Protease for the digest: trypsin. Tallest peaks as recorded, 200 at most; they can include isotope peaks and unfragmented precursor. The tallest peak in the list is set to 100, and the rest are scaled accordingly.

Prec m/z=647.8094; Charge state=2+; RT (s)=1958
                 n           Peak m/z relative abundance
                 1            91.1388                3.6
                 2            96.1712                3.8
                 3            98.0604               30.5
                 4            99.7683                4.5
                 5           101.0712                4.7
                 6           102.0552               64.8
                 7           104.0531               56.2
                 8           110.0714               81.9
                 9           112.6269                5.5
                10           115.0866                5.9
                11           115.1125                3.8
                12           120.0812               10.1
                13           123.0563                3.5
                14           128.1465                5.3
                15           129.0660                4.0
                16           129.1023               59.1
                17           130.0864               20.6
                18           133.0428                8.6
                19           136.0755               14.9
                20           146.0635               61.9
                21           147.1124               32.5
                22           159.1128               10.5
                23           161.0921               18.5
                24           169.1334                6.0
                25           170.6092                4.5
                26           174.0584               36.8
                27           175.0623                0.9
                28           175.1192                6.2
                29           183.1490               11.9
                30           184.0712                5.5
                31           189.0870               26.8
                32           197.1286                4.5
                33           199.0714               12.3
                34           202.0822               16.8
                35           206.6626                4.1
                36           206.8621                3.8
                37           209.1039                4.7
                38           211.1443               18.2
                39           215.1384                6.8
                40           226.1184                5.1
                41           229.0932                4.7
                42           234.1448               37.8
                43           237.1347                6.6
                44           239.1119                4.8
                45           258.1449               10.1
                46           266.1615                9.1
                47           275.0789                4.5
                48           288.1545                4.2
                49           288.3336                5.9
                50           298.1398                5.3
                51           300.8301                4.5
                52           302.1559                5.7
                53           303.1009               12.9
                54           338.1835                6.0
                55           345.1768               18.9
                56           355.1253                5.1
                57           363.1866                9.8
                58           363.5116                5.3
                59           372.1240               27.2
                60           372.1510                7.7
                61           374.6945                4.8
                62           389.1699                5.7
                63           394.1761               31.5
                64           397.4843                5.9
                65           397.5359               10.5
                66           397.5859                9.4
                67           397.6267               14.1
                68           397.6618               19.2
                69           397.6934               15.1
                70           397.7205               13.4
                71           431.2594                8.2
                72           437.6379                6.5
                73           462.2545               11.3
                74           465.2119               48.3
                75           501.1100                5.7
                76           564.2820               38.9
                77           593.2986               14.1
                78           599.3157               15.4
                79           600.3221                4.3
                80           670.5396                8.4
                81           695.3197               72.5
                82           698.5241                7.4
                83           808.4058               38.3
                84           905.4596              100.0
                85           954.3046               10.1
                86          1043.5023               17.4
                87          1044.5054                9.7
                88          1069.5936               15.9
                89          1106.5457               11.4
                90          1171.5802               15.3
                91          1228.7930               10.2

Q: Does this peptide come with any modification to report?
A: Affirmative: carbamidomethylation on C10.

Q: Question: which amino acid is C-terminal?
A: K = lysine.

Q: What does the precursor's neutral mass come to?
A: Take the m/z, subtract 1.00728, multiply what remains by 2, and you get 1293.604 Da.

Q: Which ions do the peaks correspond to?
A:
- 104.0531: imm M
- 129.1023: y1-H2O
- 130.0864: y1-NH3
- 133.0428: imm C(cam)
- 147.1124: y1
- 161.0921: a2
- 189.0870: b2
- 234.1448: y2
- 302.1559: internal MVA
- 372.1510: b4-H2O
- 394.1761: y3
- 465.2119: y4
- 564.2820: y5
- 695.3197: y6
- 808.4058: y7
- 905.4596: y8

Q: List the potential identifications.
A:
* TSNSPIMVAC(+57.02)SK: confident

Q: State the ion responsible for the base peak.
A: The identity of the m/z 905.4596 peak is y8: the last 8 residues (PIMVACSK), charge 1+.

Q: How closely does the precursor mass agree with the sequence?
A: Calculation gives m/z 647.8101, hence an error of -1.1 ppm.